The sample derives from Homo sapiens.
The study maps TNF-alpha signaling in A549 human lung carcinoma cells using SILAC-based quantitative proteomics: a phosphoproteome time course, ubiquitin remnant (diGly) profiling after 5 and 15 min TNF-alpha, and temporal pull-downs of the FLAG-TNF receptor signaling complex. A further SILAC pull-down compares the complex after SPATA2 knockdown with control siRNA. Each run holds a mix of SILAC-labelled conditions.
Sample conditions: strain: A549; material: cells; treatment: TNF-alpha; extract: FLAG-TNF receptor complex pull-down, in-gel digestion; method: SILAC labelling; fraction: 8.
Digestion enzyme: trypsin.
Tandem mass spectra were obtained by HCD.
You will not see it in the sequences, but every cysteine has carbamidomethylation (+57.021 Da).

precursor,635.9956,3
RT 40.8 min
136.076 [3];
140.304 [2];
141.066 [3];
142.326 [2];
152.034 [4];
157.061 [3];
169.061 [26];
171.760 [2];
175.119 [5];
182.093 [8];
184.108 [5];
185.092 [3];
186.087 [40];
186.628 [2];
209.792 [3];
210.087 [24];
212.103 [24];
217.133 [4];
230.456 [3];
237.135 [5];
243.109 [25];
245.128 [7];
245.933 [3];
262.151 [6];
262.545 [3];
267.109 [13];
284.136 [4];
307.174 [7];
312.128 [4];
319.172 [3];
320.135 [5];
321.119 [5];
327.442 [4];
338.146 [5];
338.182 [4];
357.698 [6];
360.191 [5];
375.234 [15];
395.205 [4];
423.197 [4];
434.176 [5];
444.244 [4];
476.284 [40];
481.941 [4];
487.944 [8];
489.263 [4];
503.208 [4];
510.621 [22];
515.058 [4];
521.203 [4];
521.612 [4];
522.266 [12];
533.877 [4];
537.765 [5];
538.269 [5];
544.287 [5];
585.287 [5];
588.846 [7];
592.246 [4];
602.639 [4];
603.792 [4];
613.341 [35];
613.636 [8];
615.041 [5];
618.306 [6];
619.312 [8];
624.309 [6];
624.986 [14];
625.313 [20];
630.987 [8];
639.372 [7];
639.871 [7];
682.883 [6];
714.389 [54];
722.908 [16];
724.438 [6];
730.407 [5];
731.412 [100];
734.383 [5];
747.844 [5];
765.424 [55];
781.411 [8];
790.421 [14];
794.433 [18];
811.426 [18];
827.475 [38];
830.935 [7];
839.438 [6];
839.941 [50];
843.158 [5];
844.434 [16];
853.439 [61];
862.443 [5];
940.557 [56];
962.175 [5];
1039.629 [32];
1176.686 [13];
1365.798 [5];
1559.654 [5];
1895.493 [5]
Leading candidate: (+42.01)-GQGCPSTHVLLTHTISR
Chance of being right: 0.99
Mods: acetylation on the N-terminus
Formula: C80H132N26O26S
Theoretical neutral mass: 1904.9527 Da
Error: +6.4 ppm
Matched intensity: 52%
Protein match: Tumor necrosis factor (TNF, P01375)
Residues: 142-158
Precursor neutral mass: 1904.965 Da
Residues the ladder does not order: G1-Q2
Assignments:
731.412 y(13)++
940.557 y(8)
714.389 y(6)
839.941 y(15)++
186.087 internal QG
476.284 y(4)
827.475 y(7)
613.341 y(5)
1039.629 y(9)
210.087 b(2)-H2O
811.426 y(14)++
375.234 y(3)
1176.686 y(10)
267.109 b(3)-H2O
522.266 internal PSTHV
245.128 y(2)-NH3
639.871 y(11)++ isotope
307.174 y(5)++
639.372 y(11)++
588.846 y(10)++
830.935 y(15)-H2O++
262.151 y(2)
357.698 y(6)++
682.883 y(12)++
175.119 y(1)
434.176 b(8)++
237.135 internal HV
423.197 internal PSTH
338.182 internal THV
185.092 internal PS